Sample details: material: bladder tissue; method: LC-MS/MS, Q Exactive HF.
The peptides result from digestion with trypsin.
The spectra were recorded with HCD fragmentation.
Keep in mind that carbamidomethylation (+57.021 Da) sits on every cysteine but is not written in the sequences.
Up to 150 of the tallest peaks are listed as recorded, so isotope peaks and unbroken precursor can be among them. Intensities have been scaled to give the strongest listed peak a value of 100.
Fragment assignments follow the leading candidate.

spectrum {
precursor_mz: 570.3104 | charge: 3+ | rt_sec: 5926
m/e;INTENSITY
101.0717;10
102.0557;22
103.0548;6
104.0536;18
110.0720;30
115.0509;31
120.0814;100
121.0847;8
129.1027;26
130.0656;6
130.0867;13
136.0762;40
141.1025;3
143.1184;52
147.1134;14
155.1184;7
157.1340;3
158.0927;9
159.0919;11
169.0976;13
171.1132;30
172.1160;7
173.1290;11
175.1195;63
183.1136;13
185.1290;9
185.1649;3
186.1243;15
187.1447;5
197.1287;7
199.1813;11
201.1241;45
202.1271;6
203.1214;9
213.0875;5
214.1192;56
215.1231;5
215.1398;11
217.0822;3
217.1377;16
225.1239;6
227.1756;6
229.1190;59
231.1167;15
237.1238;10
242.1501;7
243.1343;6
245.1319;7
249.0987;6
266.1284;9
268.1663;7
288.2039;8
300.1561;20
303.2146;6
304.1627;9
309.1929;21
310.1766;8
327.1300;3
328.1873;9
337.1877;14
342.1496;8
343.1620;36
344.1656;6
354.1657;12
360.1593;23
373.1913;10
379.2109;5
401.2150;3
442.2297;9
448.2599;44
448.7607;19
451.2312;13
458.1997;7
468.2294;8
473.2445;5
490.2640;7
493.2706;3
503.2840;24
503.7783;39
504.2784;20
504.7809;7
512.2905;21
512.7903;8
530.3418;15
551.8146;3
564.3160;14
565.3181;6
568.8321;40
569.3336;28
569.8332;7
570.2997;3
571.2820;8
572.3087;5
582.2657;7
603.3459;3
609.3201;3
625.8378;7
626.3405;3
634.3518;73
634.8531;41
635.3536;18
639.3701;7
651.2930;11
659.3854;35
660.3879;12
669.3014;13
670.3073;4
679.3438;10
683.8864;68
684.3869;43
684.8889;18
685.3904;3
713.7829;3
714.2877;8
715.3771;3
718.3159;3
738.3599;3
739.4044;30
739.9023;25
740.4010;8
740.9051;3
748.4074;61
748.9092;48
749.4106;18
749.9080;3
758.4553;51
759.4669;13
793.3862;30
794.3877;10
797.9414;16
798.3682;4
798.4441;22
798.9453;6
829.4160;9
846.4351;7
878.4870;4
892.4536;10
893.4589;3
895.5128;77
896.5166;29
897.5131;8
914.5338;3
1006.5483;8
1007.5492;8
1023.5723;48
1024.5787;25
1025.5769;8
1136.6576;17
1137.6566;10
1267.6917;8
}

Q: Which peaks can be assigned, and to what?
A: 101.0717 = Q immonium | 102.0557 = E immonium | 104.0536 = M immonium | 110.0720 = H immonium | 115.0509 = b1 | 158.0927 = y1-NH3 | 175.1195 = y1 | 186.1243 = a2 | 201.1241 = int VE-CO | 202.1271 = int VE-CO isotope | 203.1214 = int VM-CO | 214.1192 = b2 | 215.1231 = b2 isotope | 217.1377 = int MI-CO | 229.1190 = int VE | 231.1167 = int VM | 242.1501 = int IQ | 245.1319 = int MI | 303.2146 = y2 | 310.1766 = int VEV-H2O | 328.1873 = int VEV | 342.1496 = int EVM-H2O | 343.1620 = b3 | 344.1656 = b3 isotope | 360.1593 = int EVM | 373.1913 = int MIQ | 379.2109 = int IQH | 442.2297 = b4 | 448.2599 = y7^2+ | 448.7607 = y7^2+ isotope | 473.2445 = int EVMI | 503.2840 = y8-H2O^2+ | 503.7783 = y8-NH3^2+ | 504.2784 = y8-NH3^2+ isotope | 504.7809 = y8-NH3^2+ 2nd isotope | 512.2905 = y8^2+ | 512.7903 = y8^2+ isotope | 530.3418 = y4 | 625.8378 = y10-NH3^2+ | 626.3405 = y10-NH3^2+ isotope | 634.3518 = y10^2+ | 634.8531 = y10^2+ isotope | 635.3536 = y10^2+ 2nd isotope | 659.3854 = y5 | 660.3879 = y5 isotope | 683.8864 = y11^2+ | 684.3869 = y11^2+ isotope | 684.8889 = y11^2+ 2nd isotope | 685.3904 = y11^2+ 3rd isotope | 739.4044 = y12-H2O^2+ | 739.9023 = y12-H2O^2+ isotope | 740.4010 = y12-H2O^2+ 2nd isotope | 740.9051 = y12-H2O^2+ 3rd isotope | 748.4074 = y12^2+ | 748.9092 = y12^2+ isotope | 749.4106 = y12^2+ 2nd isotope | 749.9080 = y12^2+ 3rd isotope | 758.4553 = y6 | 797.9414 = y13^2+ | 798.4441 = y13^2+ isotope | 798.9453 = y13^2+ 2nd isotope | 878.4870 = y7-NH3 | 895.5128 = y7 | 896.5166 = y7 isotope | 897.5131 = y7 2nd isotope | 1006.5483 = y8-NH3 | 1007.5492 = y8-NH3 isotope | 1023.5723 = y8 | 1024.5787 = y8 isotope | 1025.5769 = y8 2nd isotope | 1136.6576 = y9 | 1137.6566 = y9 isotope | 1267.6917 = y10

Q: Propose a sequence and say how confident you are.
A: (carb)-AVEVMIQHVENLKR
Assignment confidence: very strong, 99%
Other possibilities: none found